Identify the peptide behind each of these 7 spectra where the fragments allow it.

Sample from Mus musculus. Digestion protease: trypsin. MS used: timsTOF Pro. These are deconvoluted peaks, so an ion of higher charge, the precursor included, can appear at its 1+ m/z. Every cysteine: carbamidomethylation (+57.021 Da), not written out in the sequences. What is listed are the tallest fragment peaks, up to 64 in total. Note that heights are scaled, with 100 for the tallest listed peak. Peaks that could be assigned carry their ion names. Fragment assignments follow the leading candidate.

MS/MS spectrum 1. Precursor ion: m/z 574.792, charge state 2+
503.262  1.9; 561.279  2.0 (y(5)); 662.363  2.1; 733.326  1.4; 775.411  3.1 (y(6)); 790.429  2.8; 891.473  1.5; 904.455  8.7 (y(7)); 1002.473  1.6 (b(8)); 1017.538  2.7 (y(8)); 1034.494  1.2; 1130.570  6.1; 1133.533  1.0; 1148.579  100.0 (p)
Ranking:
1. MIEK(hib)HGGYK (low)

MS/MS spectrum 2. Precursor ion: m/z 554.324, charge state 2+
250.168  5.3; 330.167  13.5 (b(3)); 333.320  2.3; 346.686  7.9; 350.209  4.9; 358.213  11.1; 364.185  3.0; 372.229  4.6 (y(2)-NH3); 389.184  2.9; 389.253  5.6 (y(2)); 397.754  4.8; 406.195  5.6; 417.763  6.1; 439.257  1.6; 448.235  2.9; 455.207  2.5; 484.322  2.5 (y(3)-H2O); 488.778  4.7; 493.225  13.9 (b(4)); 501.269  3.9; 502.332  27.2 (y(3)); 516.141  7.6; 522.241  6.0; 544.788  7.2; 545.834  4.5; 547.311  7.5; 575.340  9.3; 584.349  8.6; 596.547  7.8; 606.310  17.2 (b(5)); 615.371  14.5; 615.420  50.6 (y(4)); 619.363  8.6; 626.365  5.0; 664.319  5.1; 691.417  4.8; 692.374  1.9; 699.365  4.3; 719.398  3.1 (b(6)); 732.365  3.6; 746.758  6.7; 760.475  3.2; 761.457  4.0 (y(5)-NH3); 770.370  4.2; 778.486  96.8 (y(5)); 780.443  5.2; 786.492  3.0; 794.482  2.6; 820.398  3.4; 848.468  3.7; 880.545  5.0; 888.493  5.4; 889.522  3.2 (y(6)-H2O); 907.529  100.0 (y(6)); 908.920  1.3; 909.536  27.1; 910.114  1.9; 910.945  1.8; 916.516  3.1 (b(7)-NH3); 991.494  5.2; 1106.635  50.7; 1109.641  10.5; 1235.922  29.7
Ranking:
1. SLEYLLK(hib)R (high)

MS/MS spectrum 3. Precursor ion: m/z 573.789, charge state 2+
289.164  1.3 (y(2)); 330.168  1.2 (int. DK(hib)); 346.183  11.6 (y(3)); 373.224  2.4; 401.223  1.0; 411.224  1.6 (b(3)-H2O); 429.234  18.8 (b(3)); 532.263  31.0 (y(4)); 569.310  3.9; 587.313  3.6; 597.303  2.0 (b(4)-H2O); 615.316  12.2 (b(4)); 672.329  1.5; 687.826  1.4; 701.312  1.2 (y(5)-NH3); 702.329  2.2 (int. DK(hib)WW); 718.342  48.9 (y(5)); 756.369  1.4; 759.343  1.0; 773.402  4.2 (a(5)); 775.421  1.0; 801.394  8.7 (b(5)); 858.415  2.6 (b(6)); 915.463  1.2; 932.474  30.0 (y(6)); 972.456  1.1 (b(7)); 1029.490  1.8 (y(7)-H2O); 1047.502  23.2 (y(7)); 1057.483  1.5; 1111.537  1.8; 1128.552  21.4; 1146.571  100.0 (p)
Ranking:
1. VDK(hib)WWGNR (high)

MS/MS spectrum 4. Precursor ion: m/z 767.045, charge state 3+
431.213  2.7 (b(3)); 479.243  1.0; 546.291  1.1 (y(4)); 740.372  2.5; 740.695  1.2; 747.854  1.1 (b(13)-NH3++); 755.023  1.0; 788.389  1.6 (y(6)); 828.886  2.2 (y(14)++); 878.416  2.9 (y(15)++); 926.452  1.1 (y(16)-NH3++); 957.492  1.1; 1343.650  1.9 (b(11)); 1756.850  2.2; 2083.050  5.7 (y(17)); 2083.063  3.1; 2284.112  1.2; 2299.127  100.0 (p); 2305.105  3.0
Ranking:
1. SEK(hib)IVYGHLDDPANQEIER (low)

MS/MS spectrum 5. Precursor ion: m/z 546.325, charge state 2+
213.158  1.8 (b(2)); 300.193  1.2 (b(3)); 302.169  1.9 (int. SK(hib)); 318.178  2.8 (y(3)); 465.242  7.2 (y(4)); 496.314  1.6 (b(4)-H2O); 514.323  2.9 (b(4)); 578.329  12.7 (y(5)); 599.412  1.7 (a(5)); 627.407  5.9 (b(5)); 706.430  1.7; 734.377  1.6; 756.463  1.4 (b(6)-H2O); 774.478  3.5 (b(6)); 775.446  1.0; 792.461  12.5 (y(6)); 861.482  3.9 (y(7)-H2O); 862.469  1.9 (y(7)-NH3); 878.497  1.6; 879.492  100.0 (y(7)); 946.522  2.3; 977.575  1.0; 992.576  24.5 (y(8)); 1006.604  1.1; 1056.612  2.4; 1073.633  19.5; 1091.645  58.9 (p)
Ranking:
1. VLSK(hib)IFGNK (high)

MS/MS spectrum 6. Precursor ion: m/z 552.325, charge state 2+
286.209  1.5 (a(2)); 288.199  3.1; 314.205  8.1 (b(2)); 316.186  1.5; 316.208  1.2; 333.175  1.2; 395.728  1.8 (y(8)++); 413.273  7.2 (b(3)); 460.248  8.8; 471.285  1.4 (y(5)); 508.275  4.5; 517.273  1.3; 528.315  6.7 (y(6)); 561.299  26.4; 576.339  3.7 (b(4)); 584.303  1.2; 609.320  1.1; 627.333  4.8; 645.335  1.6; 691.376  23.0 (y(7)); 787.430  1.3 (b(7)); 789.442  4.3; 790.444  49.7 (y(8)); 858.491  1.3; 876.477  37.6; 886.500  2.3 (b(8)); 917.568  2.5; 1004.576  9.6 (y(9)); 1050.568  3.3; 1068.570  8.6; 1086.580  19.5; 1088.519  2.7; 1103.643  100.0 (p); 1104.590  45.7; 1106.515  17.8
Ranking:
1. VK(hib)VYGPGVAK (high)

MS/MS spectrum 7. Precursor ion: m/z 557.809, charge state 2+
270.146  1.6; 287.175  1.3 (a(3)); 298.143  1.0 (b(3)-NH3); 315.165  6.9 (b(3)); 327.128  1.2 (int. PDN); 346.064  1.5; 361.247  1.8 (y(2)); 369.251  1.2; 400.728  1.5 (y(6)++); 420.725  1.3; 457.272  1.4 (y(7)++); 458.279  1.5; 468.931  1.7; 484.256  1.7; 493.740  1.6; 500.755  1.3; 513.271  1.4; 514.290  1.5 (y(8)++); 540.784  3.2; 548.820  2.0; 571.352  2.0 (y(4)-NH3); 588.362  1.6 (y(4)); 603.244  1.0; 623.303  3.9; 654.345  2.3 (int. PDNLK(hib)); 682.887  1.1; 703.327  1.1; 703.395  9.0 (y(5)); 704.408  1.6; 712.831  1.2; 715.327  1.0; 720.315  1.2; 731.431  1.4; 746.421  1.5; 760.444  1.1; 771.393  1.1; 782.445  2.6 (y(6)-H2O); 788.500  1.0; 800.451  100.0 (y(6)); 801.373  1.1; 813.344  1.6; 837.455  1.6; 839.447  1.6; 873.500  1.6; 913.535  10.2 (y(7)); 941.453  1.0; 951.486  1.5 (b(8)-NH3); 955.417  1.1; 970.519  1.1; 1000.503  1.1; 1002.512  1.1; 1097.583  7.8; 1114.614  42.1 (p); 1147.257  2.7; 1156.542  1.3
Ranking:
1. SNLPDNLK(hib)K (moderate)
2. SNLPDNLKK(hib) (very low)
The fragments leave the site open.